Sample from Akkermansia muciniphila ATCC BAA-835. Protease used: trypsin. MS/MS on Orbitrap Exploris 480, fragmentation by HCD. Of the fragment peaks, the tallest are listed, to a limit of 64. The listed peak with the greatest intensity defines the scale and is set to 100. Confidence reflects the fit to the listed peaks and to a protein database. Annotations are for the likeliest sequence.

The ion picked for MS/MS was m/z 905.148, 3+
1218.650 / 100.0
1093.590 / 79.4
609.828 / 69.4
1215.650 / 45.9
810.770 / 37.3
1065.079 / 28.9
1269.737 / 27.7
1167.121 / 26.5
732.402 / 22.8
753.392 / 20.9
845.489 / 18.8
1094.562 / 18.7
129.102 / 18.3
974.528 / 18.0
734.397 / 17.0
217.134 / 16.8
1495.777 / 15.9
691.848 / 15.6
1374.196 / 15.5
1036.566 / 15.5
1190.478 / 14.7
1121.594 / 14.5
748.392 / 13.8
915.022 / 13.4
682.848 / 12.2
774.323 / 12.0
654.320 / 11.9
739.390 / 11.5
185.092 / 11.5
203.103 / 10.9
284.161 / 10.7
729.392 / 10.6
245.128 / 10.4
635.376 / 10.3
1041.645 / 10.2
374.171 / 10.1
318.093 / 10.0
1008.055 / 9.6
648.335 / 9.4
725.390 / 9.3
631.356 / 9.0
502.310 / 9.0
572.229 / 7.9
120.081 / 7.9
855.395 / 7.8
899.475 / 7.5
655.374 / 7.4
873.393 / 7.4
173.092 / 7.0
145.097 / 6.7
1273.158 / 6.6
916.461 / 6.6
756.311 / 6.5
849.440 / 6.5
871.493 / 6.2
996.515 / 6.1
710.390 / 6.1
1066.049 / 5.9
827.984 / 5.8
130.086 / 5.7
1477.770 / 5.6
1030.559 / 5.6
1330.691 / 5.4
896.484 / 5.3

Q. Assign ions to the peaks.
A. 502.31 (y4), 631.36 (y5 +E), 732.40 (y6 +T), 845.49 (y7 +L), 974.53 (y8 +E), 1121.59 (y9 +F), 1218.65 (y10 +P), 609.83 (y10++), 1030.56 (y18++), 173.09 (b2 +TA), 654.32 (b7), 753.39 (b8 +V), 996.52 (b10 +KD), 648.34 (b13++ +LAD), 691.85 (b14++ +S), 1495.78 (b15 +L), 748.39 (b15++), 682.85 (b14-H2O++), 1477.77 (b15-H2O), 739.39 (b15-H2O++), 145.10 (a2), 725.39 (a8), 899.48 (precursor-NH3+++), 217.13 (PF-CO internal), 245.13 (PF internal), 374.17 (PFE internal), 120.08 (imm F)

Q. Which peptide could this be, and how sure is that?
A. TAGSSHLVKDLADSLPFELTEAQKR [0.99]
Apparently also in the isolation window: TTVGDGGGEVSDDPFGGGGESSSGLKPMPSIRSLLQK (4+, m/z 905.69): 203.10 (b2), 774.32 (b9), 873.39 (b10), 1041.65 (y9), 1190.48 (b13), 1269.74 (y11)